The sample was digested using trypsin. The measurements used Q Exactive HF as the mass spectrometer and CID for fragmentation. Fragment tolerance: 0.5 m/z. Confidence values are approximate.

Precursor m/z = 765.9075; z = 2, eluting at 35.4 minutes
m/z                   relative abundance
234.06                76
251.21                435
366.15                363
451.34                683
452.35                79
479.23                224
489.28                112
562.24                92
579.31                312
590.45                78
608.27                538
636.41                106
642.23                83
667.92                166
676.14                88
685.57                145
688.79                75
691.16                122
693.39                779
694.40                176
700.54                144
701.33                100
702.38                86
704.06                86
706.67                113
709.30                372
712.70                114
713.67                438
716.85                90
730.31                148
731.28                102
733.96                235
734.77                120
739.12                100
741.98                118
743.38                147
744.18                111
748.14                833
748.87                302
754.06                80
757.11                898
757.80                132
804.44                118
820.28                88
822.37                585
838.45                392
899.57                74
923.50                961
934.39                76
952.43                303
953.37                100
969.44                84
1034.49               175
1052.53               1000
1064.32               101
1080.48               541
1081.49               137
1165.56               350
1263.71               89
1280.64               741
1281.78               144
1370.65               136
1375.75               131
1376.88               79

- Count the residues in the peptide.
  Length: 10 residues.

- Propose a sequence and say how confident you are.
    LHDIETENQK(+304.21) - 0.99

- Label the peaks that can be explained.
  451.34 (y1); 579.31 (y2); 693.39 (y3); 822.37 (y4); 923.50 (y5); 1052.53 (y6); 1165.56 (y7); 1280.64 (y8); 251.21 (b2); 366.15 (b3); 479.23 (b4); 608.27 (b5); 709.30 (b6); 838.45 (b7); 952.43 (b8); 1080.48 (b9); 562.24 (y2-17); 804.44 (y4-18); 1034.49 (y6-18); 1263.71 (y8-17); 234.06 (b2-17); 590.45 (b5-18); 820.28 (b7-18); 934.39 (b8-18); 757.11 (precursor-18^2); 452.35 (y1 iso1); 694.40 (y3 iso1); 953.37 (b8 iso1); 1081.49 (b9 iso1); 1281.78 (y8 iso1)

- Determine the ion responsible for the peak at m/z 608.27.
  m/z 608.27 = b5; the first 5 residues (LHDIE), charge 1+.

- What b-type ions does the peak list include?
  b2, b3, b4, b5, b6, b7, b8 and b9.